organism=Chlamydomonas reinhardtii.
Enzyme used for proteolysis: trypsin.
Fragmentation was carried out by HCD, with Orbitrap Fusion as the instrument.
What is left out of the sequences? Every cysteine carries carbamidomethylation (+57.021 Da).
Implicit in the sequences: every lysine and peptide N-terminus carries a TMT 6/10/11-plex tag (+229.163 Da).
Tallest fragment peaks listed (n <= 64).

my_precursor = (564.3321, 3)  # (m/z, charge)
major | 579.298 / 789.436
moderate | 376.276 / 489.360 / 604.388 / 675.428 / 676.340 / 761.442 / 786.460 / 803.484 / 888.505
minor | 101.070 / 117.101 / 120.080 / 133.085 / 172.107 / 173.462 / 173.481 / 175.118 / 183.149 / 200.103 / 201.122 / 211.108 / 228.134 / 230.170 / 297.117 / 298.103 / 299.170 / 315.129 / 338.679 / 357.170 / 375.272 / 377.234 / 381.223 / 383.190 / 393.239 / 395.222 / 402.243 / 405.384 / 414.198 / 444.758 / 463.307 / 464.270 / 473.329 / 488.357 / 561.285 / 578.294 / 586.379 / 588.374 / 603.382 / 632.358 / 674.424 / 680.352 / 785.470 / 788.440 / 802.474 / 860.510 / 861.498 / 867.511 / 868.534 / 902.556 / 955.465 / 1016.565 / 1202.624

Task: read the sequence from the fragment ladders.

The precursor at m/z 564.3321, charge 3+, has a neutral mass of 1689.974 Da.

The y series is read from the C-terminus and starts from water plus a proton (19.018):
y1 376.276: +357.258 = K(+229.16)
y2 489.360: +113.084 = L/I
y3 604.388: +115.028 = D
y4 675.428: +71.040 = A
y5 803.484: +128.056 = Q
y6 902.556: +99.072 = V
Subtracting the last y ion from MH+: 788.43 = a gap (residues unknown)

The b-ion series, read from the N-terminus, with a start of 1.007 (one proton):
b1 377.234: +376.227 = F with the terminal +229.16
b2 464.270: +87.036 = S
b3 579.298: +115.028 = D
b5 789.436: +210.138 = a gap that fits L/I + P (order open)
b6 888.505: +99.069 = V
b7 1016.565: +128.060 = Q
b9 1202.624: +186.059 = a gap that fits A + D, or E + G (order open)
(MH+ - H2O) less the final b ion: 470.35 = a gap that fits K(+229.16) + L/I (order open)

Reading, N- to C-terminus: FSD<210.138>VQADLK (unresolved stretches are given as masses). L is written for L/I.

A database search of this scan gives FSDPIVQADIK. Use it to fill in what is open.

PI accounts for the 210.138 gap (calc. 210.137).
The whole peptide comes to 1689.971 Da, against 1689.974 measured.

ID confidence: secure
Assignments: Q immonium at 101.070 | F immonium at 120.080 | int(QA-CO) at 172.107 | int(QA) at 200.103 | int(VQ) at 228.134 | cleaved tag at 230.170 | int(VQA) at 299.170 | int(QAD) at 315.129 | y1+ at 376.276 | b1+ at 377.234 | y5-H2O++ at 393.239 | y5++ at 402.243 | int(VQAD) at 414.198 | b2+ at 464.270 | y2+ at 489.360 | b3-H2O+ at 561.285 | b3+ at 579.298 | y3-H2O+ at 586.379 | y3+ at 604.388 | y4+ at 675.428 | a5+ at 761.442 | y5-H2O+ at 785.470 | y5-NH3+ at 786.460 | b5+ at 789.436 | y5+ at 803.484 | a6+ at 860.510 | b6+ at 888.505 | y6+ at 902.556 | b7+ at 1016.565 | b9+ at 1202.624